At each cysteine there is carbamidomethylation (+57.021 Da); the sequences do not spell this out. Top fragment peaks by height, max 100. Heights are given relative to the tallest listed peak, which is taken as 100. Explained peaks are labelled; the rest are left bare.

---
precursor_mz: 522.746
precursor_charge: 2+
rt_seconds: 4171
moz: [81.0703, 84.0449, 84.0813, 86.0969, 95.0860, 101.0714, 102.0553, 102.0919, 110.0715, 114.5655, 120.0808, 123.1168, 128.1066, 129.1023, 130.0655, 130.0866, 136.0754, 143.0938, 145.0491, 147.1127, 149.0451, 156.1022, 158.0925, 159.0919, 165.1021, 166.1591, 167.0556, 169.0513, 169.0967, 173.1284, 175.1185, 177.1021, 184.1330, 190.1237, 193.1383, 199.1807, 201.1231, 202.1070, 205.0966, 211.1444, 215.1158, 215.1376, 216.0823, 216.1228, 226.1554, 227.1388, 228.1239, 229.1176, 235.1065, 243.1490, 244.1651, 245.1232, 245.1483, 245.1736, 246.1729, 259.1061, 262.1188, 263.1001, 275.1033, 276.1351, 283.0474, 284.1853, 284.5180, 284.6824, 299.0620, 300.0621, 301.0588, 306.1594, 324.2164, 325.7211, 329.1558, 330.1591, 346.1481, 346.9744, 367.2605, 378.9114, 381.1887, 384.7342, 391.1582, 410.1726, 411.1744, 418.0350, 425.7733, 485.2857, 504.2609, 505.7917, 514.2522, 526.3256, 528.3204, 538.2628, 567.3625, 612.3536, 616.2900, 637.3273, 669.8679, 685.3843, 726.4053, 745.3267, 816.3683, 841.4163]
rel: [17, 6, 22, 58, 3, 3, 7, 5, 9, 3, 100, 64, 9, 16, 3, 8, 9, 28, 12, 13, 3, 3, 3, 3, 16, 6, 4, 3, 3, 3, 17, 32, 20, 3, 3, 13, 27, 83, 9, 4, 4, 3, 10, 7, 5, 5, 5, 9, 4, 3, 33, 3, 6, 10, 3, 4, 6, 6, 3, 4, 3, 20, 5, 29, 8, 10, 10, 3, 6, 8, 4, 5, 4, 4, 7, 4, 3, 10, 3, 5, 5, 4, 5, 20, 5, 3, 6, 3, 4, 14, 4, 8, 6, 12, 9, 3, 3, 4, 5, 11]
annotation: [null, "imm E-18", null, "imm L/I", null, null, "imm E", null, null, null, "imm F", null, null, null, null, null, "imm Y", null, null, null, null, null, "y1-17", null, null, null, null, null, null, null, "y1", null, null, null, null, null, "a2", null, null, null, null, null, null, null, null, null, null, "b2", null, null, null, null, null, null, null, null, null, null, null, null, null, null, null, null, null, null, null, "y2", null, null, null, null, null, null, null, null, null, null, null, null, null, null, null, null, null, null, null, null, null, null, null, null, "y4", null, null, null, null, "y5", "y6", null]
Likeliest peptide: DLAEFYMR
Match probability: 0.99
Lower-ranked matches: -
Molecular formula: C47H69N11O14S | Monoisotopic mass: 1043.4746 Da | Explained intensity: 24% | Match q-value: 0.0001 | Protein match: Trafficking protein particle complex subunit 10 (Trappc10, Q3TLI0) | Observed mass: 1043.477 Da | Residues the ladder does not order: D1-L2, F5-Y6
Looks chimeric with: GFGFVSFER (2+, m/z 523.26): 205.0966 b2 | 262.1188 b3 | 538.2628 y4 | 637.3273 y5 | 841.4163 y7

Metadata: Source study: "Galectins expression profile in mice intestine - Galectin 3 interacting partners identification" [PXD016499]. Sample source (organism): Mus musculus. Sample details: strain: C57BL/6; material: jejunum enterocytes. The digesting enzyme was trypsin. These are HCD spectra.